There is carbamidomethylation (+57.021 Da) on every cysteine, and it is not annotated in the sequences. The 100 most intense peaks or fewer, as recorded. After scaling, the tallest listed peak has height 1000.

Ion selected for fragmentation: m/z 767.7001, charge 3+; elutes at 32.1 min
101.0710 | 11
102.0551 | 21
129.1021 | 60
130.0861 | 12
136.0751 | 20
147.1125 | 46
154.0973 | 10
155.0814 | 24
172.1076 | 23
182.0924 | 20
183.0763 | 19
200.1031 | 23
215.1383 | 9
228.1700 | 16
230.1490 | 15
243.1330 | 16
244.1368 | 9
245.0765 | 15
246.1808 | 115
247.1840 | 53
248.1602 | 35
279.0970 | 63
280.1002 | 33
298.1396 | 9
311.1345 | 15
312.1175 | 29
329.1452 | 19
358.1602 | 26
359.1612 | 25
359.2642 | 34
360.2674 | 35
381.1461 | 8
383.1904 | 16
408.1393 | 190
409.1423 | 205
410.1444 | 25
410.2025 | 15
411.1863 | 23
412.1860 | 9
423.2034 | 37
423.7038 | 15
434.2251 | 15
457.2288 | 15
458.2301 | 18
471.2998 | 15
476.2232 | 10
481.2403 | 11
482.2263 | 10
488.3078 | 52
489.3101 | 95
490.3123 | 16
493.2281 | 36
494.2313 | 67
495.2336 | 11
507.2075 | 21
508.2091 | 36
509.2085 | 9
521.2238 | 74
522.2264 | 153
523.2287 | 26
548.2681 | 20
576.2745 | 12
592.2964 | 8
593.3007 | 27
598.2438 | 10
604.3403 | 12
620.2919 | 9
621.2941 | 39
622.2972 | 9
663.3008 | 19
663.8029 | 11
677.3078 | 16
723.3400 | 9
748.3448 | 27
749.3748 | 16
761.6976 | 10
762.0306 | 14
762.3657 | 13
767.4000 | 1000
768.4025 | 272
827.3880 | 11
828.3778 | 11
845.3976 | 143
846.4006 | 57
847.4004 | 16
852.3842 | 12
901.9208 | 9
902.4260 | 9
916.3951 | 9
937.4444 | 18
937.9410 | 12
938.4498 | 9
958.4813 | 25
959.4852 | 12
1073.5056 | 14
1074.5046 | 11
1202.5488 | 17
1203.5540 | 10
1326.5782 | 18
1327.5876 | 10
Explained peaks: a1 = 101.0710, imm. E = 102.0551, y1-H2O = 129.1021, y1-NH3 = 130.0861, y1 = 147.1125, a2 = 172.1076, b2-H2O = 182.0924, b2-NH3 = 183.0763, b2 = 200.1031, y2-H2O = 230.1490, y2 = 248.1602, internal PAE = 298.1396, b3-H2O = 311.1345, b3-NH3 = 312.1175, b3 = 329.1452, internal EDL = 358.1602, b4-H2O = 410.2025, b4-NH3 = 411.1863, b4-NH3 isotope = 412.1860, y8++ = 423.2034, y8++ isotope = 423.7038, y4 = 434.2251, b5-H2O = 481.2403, b5-NH3 = 482.2263, y5 = 548.2681, internal PAENGE = 598.2438, b12-H2O++ = 663.3008, b12-H2O++ isotope = 663.8029, y6 = 677.3078, b7-H2O = 723.3400, y7 = 748.3448, prec-H2O+++ = 761.6976, prec-H2O+++ isotope = 762.0306, prec-H2O+++ 2nd isotope = 762.3657, y8-H2O = 827.3880, y8-NH3 = 828.3778, y8 = 845.3976, y8 isotope = 846.4006, y8 2nd isotope = 847.4004, b8-H2O = 852.3842, y16++ = 901.9208, y16++ isotope = 902.4260, y17++ = 937.4444, y17++ isotope = 937.9410, y17++ 2nd isotope = 938.4498, y9 = 958.4813, y9 isotope = 959.4852, y10 = 1073.5056, y10 isotope = 1074.5046, y11 = 1202.5488, y11 isotope = 1203.5540, b12-NH3 = 1326.5782, b12-NH3 isotope = 1327.5876
Possible peptides: {"QAEVANQETKEDLPAENGETK": "confident, 99%"}
Formula: C94H153N27O40; Bonds covered: 14 of 20; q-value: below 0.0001; Protein's organism: Homo sapiens; Residues whose order the peaks leave open: Q1-A2, N6-K10, G18-E19

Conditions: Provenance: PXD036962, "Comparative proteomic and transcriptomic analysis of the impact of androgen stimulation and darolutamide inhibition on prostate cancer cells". The sample material stems from Homo sapiens. Sample details: strain: VCaP; material: prostate cancer cell line. The protease here was trypsin. The instrument in this experiment was Q Exactive Plus; ions were fragmented by HCD.